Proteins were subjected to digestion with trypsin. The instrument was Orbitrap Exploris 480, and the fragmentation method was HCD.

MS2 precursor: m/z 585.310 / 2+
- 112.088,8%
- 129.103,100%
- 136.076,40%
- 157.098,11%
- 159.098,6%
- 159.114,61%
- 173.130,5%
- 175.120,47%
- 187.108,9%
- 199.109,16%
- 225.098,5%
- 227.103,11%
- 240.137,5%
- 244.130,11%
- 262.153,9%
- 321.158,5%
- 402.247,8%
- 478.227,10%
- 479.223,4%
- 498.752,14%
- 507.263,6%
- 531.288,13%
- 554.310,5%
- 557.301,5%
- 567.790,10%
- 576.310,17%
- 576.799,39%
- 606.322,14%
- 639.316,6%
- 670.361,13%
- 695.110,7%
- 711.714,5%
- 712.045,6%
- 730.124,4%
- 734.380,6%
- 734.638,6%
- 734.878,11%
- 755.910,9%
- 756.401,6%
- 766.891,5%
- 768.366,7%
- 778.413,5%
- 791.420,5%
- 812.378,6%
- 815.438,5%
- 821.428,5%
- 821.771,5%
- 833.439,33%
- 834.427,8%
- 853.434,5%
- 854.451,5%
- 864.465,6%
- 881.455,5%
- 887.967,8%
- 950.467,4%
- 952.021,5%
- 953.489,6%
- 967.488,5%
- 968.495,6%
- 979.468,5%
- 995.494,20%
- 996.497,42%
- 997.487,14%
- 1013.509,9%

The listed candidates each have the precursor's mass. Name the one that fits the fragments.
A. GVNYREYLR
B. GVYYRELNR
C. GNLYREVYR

Answer B: GVYYRELNR.

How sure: very high, 99%
Fragment annotation:
112.088	immonium R-NH3
129.103	a2
136.076	immonium Y
157.098	b2
175.120	y1
402.247	y3
498.752	y7-NH3^2+
507.263	y7^2+
531.288	y4
576.310	parent-H2O^2+
576.799	parent-NH3^2+
639.316	b5
670.361	y5-NH3
768.366	b6
833.439	y6-NH3
881.455	b7
995.494	b8
996.497	y7-NH3
1013.509	y7